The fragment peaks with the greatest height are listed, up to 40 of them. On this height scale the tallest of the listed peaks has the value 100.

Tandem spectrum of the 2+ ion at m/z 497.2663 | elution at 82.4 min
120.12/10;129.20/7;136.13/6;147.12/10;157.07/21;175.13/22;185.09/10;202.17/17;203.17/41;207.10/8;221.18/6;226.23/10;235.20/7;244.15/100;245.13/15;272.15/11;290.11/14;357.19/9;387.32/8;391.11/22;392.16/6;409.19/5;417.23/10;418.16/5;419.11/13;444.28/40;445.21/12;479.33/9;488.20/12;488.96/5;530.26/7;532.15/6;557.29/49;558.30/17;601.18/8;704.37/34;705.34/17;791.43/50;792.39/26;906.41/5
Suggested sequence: SN[Deamidated]SFISIPK
Match probability: 0.98
Other possibilities: none
Share of listed intensity explained: 78%
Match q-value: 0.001
Residues whose order the peaks leave open: none
Annotated peaks: 120.12 is imm F, 129.20 is y1-18, 147.12 is y1, 175.13 is a2, 185.09 is b2-18, 203.17 is b2, 226.23 is y2-18, 244.15 is y2, 272.15 is b3-18, 290.11 is b3, 357.19 is y3, 387.32 is y7-18^2+, 409.19 is a4, 419.11 is b4-18, 444.28 is y4, 445.21 is y4 isotope, 488.20 is parent-18^2+, 532.15 is b5-18, 557.29 is y5, 558.30 is y5 isotope, 704.37 is y6, 705.34 is y6 isotope, 791.43 is y7, 792.39 is y7 isotope, 906.41 is y8

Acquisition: Peptides were generated by digestion with trypsin. The experiment used HCD for fragmentation. MS2 resolution: low (0.5 m/z tolerance).